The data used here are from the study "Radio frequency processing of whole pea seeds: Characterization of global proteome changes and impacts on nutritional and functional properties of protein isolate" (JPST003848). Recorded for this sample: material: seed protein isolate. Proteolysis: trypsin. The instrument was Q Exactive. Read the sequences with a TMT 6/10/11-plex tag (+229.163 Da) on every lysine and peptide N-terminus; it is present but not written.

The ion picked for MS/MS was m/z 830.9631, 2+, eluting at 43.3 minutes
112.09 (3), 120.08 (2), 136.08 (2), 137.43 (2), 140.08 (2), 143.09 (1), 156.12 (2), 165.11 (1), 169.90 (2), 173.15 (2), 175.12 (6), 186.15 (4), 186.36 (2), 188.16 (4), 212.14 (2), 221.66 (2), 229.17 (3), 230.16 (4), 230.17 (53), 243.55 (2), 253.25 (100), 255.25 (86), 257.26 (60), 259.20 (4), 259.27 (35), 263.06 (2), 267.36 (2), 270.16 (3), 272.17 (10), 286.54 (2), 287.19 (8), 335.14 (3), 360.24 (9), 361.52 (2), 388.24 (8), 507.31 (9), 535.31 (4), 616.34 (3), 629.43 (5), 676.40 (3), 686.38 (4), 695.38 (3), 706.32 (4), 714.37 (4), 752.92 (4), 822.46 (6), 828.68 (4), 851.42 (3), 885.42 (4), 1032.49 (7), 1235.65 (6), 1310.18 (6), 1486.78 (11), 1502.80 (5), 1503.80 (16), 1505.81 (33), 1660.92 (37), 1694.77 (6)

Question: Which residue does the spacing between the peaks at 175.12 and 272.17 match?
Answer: Spacing 97.05 -> proline (P), residue mass 97.05.

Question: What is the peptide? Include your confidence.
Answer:
#1 GTFYGNYKPR [very strong]

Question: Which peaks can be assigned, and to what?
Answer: 175.12 [y1], 272.17 [y2], 629.43 [y3], 287.19 [b1], 388.24 [b2], 535.31 [b3], 1032.49 [b7], 695.38 [b8++], 851.42 [b6-H2O], 686.38 [b8-H2O++], 259.20 [a1], 360.24 [a2], 507.31 [a3], 822.46 [prec-NH3++], 1660.92 [prec], 112.09 [immonium R-NH3], 120.08 [immonium F], 136.08 [immonium Y], 230.17 [tag ion]

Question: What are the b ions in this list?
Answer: b1, b2, b3, b7 and b8.

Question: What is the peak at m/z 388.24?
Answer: The ion b2 gives the peak at m/z 388.24; it corresponds to the first 2 residues (GT), charge 1+.

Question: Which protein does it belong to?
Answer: Alcohol dehydrogenase 1 (P12886, Pisum sativum), residues 320 to 329 (shared; other genes: 7).

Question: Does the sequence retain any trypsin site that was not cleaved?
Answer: None present.